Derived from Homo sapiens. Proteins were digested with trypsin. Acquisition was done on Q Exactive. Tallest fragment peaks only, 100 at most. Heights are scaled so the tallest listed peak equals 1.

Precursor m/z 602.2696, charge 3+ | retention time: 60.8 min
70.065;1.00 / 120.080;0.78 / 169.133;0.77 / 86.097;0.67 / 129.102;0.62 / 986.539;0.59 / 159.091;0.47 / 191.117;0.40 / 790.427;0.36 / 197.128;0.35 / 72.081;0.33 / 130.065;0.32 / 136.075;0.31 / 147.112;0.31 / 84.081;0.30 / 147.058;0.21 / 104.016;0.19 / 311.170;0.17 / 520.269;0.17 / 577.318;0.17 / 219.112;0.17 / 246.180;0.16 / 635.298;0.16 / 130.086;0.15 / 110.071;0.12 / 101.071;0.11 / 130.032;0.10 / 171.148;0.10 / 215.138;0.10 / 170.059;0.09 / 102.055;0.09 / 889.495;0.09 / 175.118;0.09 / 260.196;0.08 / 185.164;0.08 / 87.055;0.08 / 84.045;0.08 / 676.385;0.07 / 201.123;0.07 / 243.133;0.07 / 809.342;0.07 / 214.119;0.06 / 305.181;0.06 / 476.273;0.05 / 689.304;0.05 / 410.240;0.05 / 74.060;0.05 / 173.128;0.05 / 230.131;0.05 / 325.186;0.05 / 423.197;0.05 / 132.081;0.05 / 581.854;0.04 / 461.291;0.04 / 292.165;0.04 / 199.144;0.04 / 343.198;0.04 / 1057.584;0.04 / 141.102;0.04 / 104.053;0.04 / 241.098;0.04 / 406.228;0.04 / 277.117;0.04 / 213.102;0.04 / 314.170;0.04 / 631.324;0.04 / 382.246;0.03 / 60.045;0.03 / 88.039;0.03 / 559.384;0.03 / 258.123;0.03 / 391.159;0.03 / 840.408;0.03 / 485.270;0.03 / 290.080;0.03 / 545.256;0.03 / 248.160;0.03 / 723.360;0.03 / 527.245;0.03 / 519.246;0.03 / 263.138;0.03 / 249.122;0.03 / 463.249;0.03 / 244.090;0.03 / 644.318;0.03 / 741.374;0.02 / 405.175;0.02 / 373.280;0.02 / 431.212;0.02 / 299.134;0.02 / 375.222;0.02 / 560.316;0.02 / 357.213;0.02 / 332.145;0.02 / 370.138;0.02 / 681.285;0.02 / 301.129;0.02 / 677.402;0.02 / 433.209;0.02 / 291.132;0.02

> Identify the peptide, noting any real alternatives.
YKFENWGAC(pam)DGGTGTK (99%)

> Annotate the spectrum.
{"y1": 147.112, "y1++": 74.060, "y2": 248.160, "y3": 305.181, "y4": 406.228, "y5": 463.249, "y6": 520.269, "y7": 635.298, "y8": 809.342, "y8++": 405.175, "b2": 292.165, "y1-H2O": 129.102, "y1-NH3": 130.086, "internal FEN": 391.159, "immonium E-H2O": 84.045, "immonium K-NH3": 84.081, "immonium N": 87.055, "immonium D": 88.039, "immonium E": 102.055, "immonium F": 120.080, "immonium Y": 136.075, "immonium W": 159.091}